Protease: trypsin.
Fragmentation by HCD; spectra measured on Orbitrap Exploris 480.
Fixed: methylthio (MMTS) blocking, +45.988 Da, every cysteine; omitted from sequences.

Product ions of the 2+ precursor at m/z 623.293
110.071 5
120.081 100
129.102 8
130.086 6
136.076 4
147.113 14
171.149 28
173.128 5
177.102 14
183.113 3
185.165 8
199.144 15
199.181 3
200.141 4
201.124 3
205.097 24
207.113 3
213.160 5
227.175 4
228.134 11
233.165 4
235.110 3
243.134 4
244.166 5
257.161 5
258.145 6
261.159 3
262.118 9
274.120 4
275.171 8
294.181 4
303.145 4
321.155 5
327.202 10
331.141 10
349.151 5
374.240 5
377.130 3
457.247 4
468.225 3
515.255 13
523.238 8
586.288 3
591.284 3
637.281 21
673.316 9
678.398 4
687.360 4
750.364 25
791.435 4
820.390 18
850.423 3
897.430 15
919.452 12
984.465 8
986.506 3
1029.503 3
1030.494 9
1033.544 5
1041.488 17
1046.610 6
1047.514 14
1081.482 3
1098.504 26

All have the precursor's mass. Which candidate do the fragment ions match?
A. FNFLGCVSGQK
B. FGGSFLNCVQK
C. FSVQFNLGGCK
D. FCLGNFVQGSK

B, which is FGGSFLNCVQK. Matched ions (b and y): 5 for A, 13 for B, 6 for C and 2 for D.

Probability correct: 0.99
Identified fragments: Imm-F at 120.081 | y10 at 1098.504 | y6 at 750.364 | b2 at 205.097 | y5 at 637.281 | y9 at 1041.488 | y7 at 897.430 | y1 at 147.113 | a2 at 177.102 | internal-LN at 228.134 | b4-H2O at 331.141 | b3 at 262.118 | y4 at 523.238 | y2 at 275.171 | y8 at 984.465 | y1-H2O at 129.102 | y2-NH3 at 258.145 | y1-NH3 at 130.086 | a4 at 321.155 | b4 at 349.151 | y2-H2O at 257.161 | y3 at 374.240 | internal-FL-CO at 233.165 | internal-LN-CO at 200.141 | internal-SF at 235.110 | y10-NH3 at 1081.482 | internal-SF-CO at 207.113 | internal-LNC at 377.130 | internal-FL at 261.159